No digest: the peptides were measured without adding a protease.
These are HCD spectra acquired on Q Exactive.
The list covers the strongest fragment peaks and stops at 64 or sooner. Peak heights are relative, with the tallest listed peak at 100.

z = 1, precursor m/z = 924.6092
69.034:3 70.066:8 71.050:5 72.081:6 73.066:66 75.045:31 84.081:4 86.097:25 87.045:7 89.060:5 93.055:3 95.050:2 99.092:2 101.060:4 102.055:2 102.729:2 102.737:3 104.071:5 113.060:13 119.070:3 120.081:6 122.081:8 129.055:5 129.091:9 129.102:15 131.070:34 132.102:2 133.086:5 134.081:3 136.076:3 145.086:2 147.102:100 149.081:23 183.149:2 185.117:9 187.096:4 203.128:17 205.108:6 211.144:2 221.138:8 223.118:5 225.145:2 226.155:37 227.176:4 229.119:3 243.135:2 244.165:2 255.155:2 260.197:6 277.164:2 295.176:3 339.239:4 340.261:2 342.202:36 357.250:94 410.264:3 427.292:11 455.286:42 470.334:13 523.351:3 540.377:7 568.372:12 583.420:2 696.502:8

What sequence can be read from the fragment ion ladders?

Precursor record: m/z 924.6092 | charge 1+ | neutral mass 923.602 Da.

Here is the y series, read from the C-terminus and starting from water plus a proton (19.018):
y1 132.102: +113.084 = L/I
y2 260.197: +128.095 = K
y3 357.250: +97.053 = P
y4 470.334: +113.084 = L/I
y5 583.420: +113.086 = L/I
y6 696.502: +113.082 = L/I
Going from the last y ion to the whole peptide (MH+): 228.11 = a gap that could be D + L/I, or E + V, or M + P

The b ions, taken from the N-terminus, build up from a proton (1.007):
b2 229.119: +228.112 = a gap that could be D + L/I, or E + V, or M + P
b3 342.202: +113.083 = L/I
b4 455.286: +113.084 = L/I
b5 568.372: +113.086 = L/I
Step from the final b ion to the whole peptide (MH+ - H2O): 338.23 = a gap of unknown composition

Reading, N- to C-terminus: [gap 228.112]LLLPKL (unresolved stretches are given as masses). L stands for leucine or isoleucine, which have the same mass.

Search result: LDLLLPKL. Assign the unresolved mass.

228.112: LD, 228.111 by calculation
Peptide mass: 923.606 Da (calculated).

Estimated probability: 99%
Ions assigned: {"357.250": "y3", "455.286": "b4", "342.202": "b3", "86.097": "imm L/I", "470.334": "y4", "568.372": "b5", "427.292": "a4", "696.502": "y6", "70.066": "imm P", "540.377": "a5", "260.197": "y2", "339.239": "y3-H2O", "84.081": "imm K-NH3", "229.119": "b2", "583.420": "y5", "132.102": "y1", "340.261": "internal LLL"}